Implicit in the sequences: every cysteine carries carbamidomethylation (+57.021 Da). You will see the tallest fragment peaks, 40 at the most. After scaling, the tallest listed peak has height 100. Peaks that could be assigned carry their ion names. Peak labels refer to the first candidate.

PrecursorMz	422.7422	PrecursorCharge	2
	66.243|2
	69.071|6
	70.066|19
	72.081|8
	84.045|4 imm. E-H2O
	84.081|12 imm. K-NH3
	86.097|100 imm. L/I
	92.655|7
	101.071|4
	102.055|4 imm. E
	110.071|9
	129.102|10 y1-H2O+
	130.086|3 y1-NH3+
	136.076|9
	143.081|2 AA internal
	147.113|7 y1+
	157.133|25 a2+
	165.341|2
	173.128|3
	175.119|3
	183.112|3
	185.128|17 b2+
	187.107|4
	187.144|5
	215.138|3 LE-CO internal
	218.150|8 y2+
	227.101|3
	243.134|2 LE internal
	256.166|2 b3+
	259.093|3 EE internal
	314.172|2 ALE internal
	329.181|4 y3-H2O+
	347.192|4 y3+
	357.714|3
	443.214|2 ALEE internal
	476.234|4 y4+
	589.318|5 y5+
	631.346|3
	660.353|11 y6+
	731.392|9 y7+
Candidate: IAALEEAK 0.98
Error: -0.4 ppm | Cleavages seen: 7 of 7 | Order taken from the database: none

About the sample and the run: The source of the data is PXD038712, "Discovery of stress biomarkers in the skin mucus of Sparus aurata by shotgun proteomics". Organism(s): Sparus aurata. Recorded for this sample: material: skin mucus; treatment: hypoxia. Proteins were digested with trypsin. Instrument of acquisition: Q Exactive.